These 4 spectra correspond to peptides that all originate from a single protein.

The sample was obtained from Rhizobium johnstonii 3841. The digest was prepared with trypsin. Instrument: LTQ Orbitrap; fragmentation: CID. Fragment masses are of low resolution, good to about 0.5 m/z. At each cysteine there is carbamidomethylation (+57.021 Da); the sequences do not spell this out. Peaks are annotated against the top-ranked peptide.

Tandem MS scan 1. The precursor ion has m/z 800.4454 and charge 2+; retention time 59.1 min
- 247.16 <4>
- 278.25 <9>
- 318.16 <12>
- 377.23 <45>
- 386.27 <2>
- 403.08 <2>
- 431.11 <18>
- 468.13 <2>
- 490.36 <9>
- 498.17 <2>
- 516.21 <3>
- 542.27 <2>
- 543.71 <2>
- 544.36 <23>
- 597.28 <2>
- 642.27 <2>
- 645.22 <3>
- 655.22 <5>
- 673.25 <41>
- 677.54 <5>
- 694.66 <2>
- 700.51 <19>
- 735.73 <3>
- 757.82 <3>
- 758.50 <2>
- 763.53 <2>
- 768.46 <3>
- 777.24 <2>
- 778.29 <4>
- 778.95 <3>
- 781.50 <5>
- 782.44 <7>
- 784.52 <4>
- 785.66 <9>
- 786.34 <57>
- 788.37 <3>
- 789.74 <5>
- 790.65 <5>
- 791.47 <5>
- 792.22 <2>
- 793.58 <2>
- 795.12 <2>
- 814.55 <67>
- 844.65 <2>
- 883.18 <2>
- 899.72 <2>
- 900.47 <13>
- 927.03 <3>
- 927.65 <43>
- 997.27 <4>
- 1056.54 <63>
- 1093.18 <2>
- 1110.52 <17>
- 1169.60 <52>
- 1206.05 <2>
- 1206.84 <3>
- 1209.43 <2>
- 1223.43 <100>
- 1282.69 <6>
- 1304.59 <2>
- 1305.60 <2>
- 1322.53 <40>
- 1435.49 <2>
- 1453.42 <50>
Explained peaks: y2 +MK 278.25; y3 +V 377.23; y4 +I 490.36; y6 +PL 700.51; y7 +N 814.55; y8 +I 927.65; y9 +E 1056.54; y10 +L 1169.60; y11 +L 1282.69; y12(2+) +A 677.54; b2 +DM 247.16; b3 +A 318.16; b4 +L 431.11; b5 +L 544.36; b6 +E 673.25; b7 +I 786.34; b8 +N 900.47; b9 +P 997.27; b10 +L 1110.52; b11 +I 1223.43; b12 +V 1322.53; b13 +M 1453.42; b6-H2O 655.22; b7-H2O 768.46; a5 516.21; a6 645.22
Plausible peptides: {"DMALLEINPLIVMK": "99%"}

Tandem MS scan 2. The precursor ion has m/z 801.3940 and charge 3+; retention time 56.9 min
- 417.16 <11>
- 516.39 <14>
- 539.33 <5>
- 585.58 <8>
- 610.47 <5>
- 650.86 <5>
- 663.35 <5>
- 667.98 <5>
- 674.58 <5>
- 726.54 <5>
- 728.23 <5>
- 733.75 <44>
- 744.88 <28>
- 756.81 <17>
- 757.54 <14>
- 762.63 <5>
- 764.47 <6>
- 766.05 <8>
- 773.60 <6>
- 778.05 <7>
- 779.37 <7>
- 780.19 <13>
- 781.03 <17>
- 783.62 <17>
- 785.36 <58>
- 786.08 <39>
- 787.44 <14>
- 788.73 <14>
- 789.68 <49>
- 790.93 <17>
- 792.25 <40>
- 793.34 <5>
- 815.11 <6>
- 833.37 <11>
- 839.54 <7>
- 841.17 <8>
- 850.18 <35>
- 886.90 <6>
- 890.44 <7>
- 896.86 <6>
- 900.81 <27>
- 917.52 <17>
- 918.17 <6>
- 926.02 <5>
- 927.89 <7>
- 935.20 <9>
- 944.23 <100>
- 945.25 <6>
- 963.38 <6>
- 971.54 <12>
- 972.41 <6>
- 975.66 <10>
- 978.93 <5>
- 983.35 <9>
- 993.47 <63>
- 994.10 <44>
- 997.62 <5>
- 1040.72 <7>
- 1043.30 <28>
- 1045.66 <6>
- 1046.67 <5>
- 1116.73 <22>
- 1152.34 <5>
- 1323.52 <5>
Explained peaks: y6 726.54; y14(2+) 756.81; y15(2+) +G 785.36; y16(2+) +E 850.18; y17(2+) +T 900.81; y18(2+) +S 944.23; y19(2+) +V 993.47; y20(2+) +V 1043.30; y21(2+) +F 1116.73; y22(2+) +A 1152.34; b4 417.16; b5 +V 516.39; b8 +STE 833.37; b9 +G 890.44; y7-H2O 779.37; y18-H2O(2+) 935.20; y21(3+) or b15-H2O(2+) 744.88
Plausible peptides: {"VAFVVSTEGGMDIEAVAHDTPEK": "99%"}

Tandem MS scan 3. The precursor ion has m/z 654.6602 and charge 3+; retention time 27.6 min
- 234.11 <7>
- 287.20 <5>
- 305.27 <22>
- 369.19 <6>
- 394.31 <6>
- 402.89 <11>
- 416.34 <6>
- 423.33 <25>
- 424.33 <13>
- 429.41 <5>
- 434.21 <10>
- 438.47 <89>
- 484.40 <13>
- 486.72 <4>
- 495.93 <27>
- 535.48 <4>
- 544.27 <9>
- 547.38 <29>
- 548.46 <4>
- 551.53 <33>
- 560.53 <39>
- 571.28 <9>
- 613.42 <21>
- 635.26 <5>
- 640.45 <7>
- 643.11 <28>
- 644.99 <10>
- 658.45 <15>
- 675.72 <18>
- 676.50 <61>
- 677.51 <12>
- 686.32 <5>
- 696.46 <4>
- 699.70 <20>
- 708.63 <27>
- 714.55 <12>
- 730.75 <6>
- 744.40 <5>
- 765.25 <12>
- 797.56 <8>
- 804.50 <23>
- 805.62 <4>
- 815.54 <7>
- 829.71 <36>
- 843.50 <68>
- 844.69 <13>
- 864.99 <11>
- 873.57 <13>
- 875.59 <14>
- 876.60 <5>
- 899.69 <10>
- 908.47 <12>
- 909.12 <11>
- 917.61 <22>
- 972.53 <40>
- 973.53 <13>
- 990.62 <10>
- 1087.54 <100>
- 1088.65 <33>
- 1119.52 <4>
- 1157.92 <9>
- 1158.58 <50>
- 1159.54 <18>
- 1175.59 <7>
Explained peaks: y2 +SK 234.11; y3 +A 305.27; y4 +E 434.21; y5 +I 547.38; y6 +E 676.50; y7 +K 804.50; y7(2+) 402.89; y8(2+) +A 438.47; y9 +D 990.62; y9(2+) 495.93; y10 +E 1119.52; y10(2+) 560.53; y12(2+) +TE 675.72; y14(2+) +DE 797.56; b3 +VLR 369.19; b4 +D 484.40; b5 +E 613.42; b6 +T 714.55; b7 +E 843.50; b8 +E 972.53; b9 +D 1087.54; b9(2+) 544.27; b10 +A 1158.58; b12(2+) +KE 708.63; b13(2+) +I 765.25; b14(2+) +E 829.71; b15(2+) +A 864.99; b16(2+) +S 908.47; y3-H2O 287.20; y4-H2O 416.34; y6-H2O 658.45; y8-H2O(2+) 429.41; y10-H2O(2+) 551.53; b6-H2O 696.46; b9-H2O(2+) 535.48; b16-H2O(2+) 899.69; a7 815.54; y8 or y15(2+) 875.59; y5 iso1 548.46; y6 iso1 677.51; y7 iso1 805.62; b7 iso1 844.69; b8 iso1 973.53; b9 iso1 1088.65; b10 iso1 1159.54
Plausible peptides: {"VLRDETEEDAKEIEASK": "99%"}

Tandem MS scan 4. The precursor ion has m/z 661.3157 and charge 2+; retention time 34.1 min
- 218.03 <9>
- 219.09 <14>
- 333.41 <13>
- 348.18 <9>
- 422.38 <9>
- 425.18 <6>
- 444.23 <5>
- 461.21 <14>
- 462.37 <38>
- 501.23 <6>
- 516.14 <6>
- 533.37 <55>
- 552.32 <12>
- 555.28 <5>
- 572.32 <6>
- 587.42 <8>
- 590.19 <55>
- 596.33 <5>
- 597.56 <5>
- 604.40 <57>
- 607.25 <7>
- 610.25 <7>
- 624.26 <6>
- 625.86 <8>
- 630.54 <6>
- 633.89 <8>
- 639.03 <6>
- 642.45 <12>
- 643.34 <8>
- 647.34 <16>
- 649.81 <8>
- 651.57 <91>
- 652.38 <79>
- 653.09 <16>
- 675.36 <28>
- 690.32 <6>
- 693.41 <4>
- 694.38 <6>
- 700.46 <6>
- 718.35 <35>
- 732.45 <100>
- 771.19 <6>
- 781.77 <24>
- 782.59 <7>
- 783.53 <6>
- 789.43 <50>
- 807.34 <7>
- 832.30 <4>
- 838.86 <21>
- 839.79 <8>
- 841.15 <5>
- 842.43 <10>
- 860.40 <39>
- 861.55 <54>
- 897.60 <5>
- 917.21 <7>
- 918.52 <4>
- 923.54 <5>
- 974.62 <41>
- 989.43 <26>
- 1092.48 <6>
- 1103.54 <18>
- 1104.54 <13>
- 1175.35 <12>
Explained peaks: y2 +AK 218.03; y3 +D 333.41; y4 +E 462.37; y5 +A 533.37; y6 +A 604.40; y7 +A 675.36; y8 +G 732.45; y9 +E 861.55; y10 +L 974.62; y11 +E 1103.54; y11(2+) 552.32; y12(2+) +F 625.86; b2 +AF 219.09; b3 +E 348.18; b4 +L 461.21; b5 +E 590.19; b6 +G 647.34; b7 +A 718.35; b8 +A 789.43; b9 +A 860.40; b10 +E 989.43; b12 +DA 1175.35; y6-NH3 587.42; y9-H2O(2+) 422.38; b5-H2O 572.32; b7-H2O 700.46; b9-H2O 842.43; a7 690.32
Plausible peptides: {"AFELEGAAAEDAK": "99%"}

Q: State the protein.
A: Succinate--CoA ligase [ADP-forming] subunit beta (sucC, Q1MAW1).

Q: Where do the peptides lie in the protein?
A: VAFVVSTEGGMDIEAVAHDTPEK (131-153), AFELEGAAAEDAK (176-188), DMALLEINPLIVMK (202-215), VLRDETEEDAKEIEASK (241-257).

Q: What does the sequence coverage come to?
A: Coverage = 67/397 residues = 17%.